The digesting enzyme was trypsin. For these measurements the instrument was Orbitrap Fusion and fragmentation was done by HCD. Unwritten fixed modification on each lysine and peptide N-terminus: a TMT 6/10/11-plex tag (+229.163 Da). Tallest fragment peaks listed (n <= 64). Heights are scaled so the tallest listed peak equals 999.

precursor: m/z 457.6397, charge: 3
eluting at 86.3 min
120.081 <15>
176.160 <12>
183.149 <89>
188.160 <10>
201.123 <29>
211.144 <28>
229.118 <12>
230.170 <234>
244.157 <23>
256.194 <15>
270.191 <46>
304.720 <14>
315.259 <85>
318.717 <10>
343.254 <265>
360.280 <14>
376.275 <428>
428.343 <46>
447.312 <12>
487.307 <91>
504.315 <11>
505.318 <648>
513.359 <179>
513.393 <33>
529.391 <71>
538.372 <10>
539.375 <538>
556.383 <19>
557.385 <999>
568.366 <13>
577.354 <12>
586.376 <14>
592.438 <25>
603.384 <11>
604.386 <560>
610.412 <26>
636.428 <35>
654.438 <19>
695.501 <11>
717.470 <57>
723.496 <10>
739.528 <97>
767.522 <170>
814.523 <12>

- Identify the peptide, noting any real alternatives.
  * LLTPIVEK (prob. 0.99)

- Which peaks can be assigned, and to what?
  376.275 [y1+] | 505.318 [y2+] | 604.386 [y3+] | 717.470 [y4+] | 814.523 [y5+] | 343.254 [b1+] | 557.385 [b3+] | 654.438 [b4+] | 767.522 [b5+] | 487.307 [y2-H2O+] | 244.157 [y2-H2O++] | 586.376 [y3-H2O+] | 539.375 [b3-H2O+] | 636.428 [b4-H2O+] | 315.259 [a1+] | 428.343 [a2+] | 529.391 [a3+] | 739.528 [a5+] | 183.149 [int. PI-CO] | 201.123 [int. VE-CO] | 211.144 [int. PI] | 229.118 [int. VE] | 230.170 [cleaved tag]

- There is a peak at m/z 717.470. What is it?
  m/z 717.470: y4+, the last 4 residues (IVEK), charge 1+.

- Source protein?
  glutamyl aminopeptidase (CG8775, Q86P55), residues 793 to 800; it is shared, with other genes numbering 4.

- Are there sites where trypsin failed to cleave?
  None.

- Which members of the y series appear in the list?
  y1, y2, y3, y4 and y5.